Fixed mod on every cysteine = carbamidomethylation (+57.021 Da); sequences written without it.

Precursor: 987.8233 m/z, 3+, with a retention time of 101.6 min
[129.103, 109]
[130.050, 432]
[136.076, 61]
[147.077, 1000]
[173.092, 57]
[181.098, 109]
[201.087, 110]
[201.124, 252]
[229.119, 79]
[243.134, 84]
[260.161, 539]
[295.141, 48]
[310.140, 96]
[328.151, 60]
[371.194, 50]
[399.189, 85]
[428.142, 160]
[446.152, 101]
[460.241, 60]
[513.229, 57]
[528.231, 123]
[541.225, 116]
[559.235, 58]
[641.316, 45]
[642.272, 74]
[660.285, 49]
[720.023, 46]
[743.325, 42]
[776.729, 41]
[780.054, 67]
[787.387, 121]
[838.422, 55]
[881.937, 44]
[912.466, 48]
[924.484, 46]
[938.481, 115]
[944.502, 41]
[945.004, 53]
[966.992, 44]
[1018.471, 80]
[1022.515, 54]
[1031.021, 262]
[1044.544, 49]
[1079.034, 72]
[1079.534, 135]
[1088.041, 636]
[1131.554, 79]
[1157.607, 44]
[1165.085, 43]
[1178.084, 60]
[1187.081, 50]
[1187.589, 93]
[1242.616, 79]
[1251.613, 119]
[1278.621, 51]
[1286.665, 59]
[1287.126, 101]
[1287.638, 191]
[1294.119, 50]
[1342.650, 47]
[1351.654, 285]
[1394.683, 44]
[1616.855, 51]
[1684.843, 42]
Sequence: DGDGTITTKELGTVMRSLGQNPTEAELQ, 0.98
PTMs: none; Source protein: Calmodulin isoform X1 (LOC113505800, A0A7E5WVW2); Protein positions: 27-54; Species: Trichoplusia ni; Measured neutral mass: 2960.448 Da
Fragment ions: {"130.050": "y1-NH3", "147.077": "y1", "173.092": "internal EA-CO", "201.087": "internal EA", "201.124": "internal TV", "243.134": "y2-NH3", "260.161": "y2", "310.140": "internal PTE-H2O", "328.151": "internal PTE", "371.194": "y3-H2O", "399.189": "internal PTEA", "428.142": "b5-H2O", "446.152": "b5", "460.241": "y4", "528.231": "internal PTEAE", "541.225": "b6-H2O", "559.235": "b6", "641.316": "internal PTEAEL", "642.272": "b7-H2O", "660.285": "b7", "743.325": "b8-H2O", "787.387": "y7", "838.422": "b16^2+", "881.937": "b17^2+", "938.481": "b18^2+", "966.992": "b19^2+", "1018.471": "b10", "1022.515": "b20-NH3^2+", "1031.021": "b20^2+", "1079.034": "b21-H2O^2+", "1079.534": "b21-NH3^2+", "1088.041": "b21^2+", "1131.554": "b11", "1178.084": "b23-H2O^2+", "1187.081": "b23^2+", "1187.589": "b23^2+ isotope", "1242.616": "b24-H2O^2+", "1251.613": "b24^2+", "1278.621": "b25-NH3^2+", "1287.126": "b25^2+", "1287.638": "b25^2+ isotope", "1342.650": "b26-H2O^2+", "1351.654": "b26^2+"}

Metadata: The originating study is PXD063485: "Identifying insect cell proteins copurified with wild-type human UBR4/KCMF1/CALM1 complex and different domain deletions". Material from Trichoplusia ni was analysed. Sample conditions: strain: High Five cells; material: purified recombinant human UBR4/KCMF1/CALM1 complex with copurified insect proteins; extract: HisTrap affinity and size-exclusion purification. Peptides were produced with Asp-N as the protease. Instrument and fragmentation method: Orbitrap Exploris 480, HCD.